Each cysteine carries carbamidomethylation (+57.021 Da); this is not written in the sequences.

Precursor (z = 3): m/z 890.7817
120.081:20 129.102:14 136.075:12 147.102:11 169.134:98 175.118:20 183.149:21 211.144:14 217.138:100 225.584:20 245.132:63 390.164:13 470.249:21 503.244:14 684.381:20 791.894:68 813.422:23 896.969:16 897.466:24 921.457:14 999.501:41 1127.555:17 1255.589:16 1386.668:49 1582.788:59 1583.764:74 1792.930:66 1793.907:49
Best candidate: LMMSGSSALPLPVMQQWETITGHR, 90%
Formula: C116H188N32O34S3
Monoisotopic mass: 2669.3128 Da
Mass error: +3.9 ppm
Matched intensity: 64%
Cleavages seen: 10 of 23
From protein: Uncharacterized protein (LOC101245036, A0A3Q7J964)
Protein's organism: Solanum lycopersicum
Stretches of unproven order: L1-M2, M3-L9, P10-L11, P12-V13, M14-Q15, T19-I20, T21-H23
Fragment assignments: 175.118: y1, 183.149: internal-LP-28, 211.144: internal-LP, 217.138: a2, 245.132: b2, 470.249: y4, 684.381: y6, 791.894: y13(2+), 813.422: y7, 896.969: y15(2+), 897.466: y15(2+) 13C, 999.501: y8, 1127.555: y9, 1386.668: y11, 1582.788: y13, 1792.930: y15

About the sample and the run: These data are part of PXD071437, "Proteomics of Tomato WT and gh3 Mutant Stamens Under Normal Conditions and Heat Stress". Organism of origin: Solanum lycopersicum. Recorded for this sample: strain: Micro-Tom; material: stamens from 10 mm floral buds. Proteolytic enzyme: trypsin. The experiment used Q Exactive as its mass spectrometer.